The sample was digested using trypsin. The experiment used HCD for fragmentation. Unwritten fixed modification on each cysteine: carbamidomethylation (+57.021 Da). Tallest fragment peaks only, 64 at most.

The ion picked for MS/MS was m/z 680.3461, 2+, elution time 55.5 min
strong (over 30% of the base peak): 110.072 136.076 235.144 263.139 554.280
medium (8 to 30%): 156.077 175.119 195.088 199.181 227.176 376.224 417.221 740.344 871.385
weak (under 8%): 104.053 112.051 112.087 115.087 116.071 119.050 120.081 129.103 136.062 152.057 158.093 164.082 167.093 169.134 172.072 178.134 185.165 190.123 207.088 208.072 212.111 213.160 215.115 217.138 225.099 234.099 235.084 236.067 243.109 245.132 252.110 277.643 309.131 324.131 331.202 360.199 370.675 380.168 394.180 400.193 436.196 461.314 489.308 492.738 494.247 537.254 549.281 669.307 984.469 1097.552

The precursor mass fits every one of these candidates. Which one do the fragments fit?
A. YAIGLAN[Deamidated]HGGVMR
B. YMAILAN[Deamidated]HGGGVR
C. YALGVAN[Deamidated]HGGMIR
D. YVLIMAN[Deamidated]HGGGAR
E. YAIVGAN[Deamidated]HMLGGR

Candidate D. Matched b and y fragment ions: 1 for A, 1 for B, 1 for C, 17 for D and 1 for E.

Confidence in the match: 0.99
Assignments: 175.119 is y1+; 360.199 is y4+; 417.221 is y5+; 554.280 is y6+; 277.643 is y6++; 669.307 is y7+; 740.344 is y8+; 370.675 is y8++; 871.385 is y9+; 436.196 is y9++; 984.469 is y10+; 492.738 is y10++; 1097.552 is y11+; 549.281 is y11++; 263.139 is b2+; 376.224 is b3+; 489.308 is b4+; 158.093 is y1-NH3+; 400.193 is y5-NH3+; 537.254 is y6-NH3+; 235.144 is a2+; 461.314 is a4+; 167.093 is HG-CO internal; 172.072 is GGG internal; 185.165 is VL-CO internal; 195.088 is HG internal; 199.181 is LI-CO internal; 213.160 is VL internal; 217.138 is IM-CO internal; 227.176 is LI internal; 243.109 is GGGA internal; 245.132 is IM internal; 252.110 is HGG internal; 309.131 is HGGG internal; 324.131 is AN[Deamidated]H internal; 104.053 is M immonium; 110.072 is H immonium; 112.087 is R-NH3 immonium; 136.076 is Y immonium